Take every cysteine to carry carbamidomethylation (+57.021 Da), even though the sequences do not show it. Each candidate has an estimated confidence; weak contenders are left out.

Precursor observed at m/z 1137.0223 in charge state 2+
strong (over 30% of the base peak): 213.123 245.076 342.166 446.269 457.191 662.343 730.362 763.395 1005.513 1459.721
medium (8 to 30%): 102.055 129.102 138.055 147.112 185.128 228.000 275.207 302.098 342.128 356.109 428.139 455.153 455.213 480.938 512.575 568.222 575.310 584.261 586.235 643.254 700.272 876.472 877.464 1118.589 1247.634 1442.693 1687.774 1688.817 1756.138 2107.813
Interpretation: [Formyl]-AIEDEGGNPDEIEITSEGNKK - fairly high
Modifications: formylation on the N-terminus
Matched intensity: 84%
Backbone bonds with an ion: 17 of 20
Stretches of unproven order: A1-I2, P9-D10, G18-N19
Matched peaks: 147.112: y1; 275.207: y2; 446.269: y4; 575.310: y5; 662.343: y6; 763.395: y7; 876.472: y8; 1005.513: y9; 1118.589: y10; 1247.634: y11; 1459.721: y13; 730.362: y13++; 213.123: b2; 342.166: b3; 457.191: b4; 586.235: b5; 643.254: b6; 700.272: b7; 129.102: y1-H2O; 1442.693: y13-NH3; 568.222: b5-H2O; 185.128: a2; 245.076: int ED; 302.098: int DEG; 342.128: int PDE; 455.213: int PDEI; 102.055: imm(E)

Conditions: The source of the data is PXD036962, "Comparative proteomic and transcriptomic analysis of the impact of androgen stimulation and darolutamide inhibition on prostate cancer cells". The origin of the sample is Homo sapiens. Sample details: strain: VCaP; material: prostate cancer cell line. Proteolysis: trypsin. Acquisition: HCD on Q Exactive Plus.